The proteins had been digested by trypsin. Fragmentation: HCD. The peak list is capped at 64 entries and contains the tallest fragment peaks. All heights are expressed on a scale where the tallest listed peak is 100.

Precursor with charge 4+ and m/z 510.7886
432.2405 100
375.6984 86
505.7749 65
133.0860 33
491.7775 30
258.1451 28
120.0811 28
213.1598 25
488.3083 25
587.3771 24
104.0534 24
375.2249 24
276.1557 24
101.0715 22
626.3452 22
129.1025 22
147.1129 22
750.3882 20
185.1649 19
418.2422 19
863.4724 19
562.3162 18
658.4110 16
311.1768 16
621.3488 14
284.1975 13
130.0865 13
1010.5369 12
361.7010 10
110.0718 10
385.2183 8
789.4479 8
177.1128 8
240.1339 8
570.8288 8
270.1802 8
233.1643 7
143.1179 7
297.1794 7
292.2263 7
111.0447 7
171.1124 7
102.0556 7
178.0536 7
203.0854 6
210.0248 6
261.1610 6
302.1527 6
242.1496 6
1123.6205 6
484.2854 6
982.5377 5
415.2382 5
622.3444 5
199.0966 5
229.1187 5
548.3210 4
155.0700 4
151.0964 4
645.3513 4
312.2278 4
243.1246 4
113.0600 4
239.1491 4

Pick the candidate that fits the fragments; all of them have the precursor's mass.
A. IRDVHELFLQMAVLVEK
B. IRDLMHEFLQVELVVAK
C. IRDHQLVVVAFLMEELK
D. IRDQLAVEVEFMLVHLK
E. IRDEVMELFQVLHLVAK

A, namely IRDVHELFLQMAVLVEK. Matched fragment ions of the b and y series: 20 for A, 3 for B, 2 for C, 2 for D and 2 for E.

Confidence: 0.99
Annotation: 147.11 y(1) +K | 276.16 y(2) +E | 375.22 y(3) +V | 488.31 y(4) +L | 587.38 y(5) +V | 658.41 y(6) +A | 789.45 y(7) +M | 385.22 b(3) +IRD | 484.29 b(4) +V | 621.35 b(5) +H | 311.18 b(5)^2+ | 750.39 b(6) +E | 375.70 b(6)^2+ | 863.47 b(7) +L | 432.24 b(7)^2+ | 1010.54 b(8) +F | 505.77 b(8)^2+ | 1123.62 b(9) +L | 562.32 b(9)^2+ | 626.35 b(10)^2+ +Q | 129.10 y(1)-H2O | 130.09 y(1)-NH3 | 258.15 y(2)-H2O | 143.12 internal AV-CO | 171.11 internal AV | 185.16 internal VL-CO | 203.09 internal MA | 213.16 internal VL | 229.12 internal VE | 233.16 internal LF-CO | 242.15 internal LQ | 261.16 internal LF | 284.20 internal AVL | 302.15 internal MAV | 312.23 internal VLV | 415.24 internal MAVL | 101.07 imm(Q) | 102.06 imm(E) | 104.05 imm(M) | 110.07 imm(H) | 120.08 imm(F)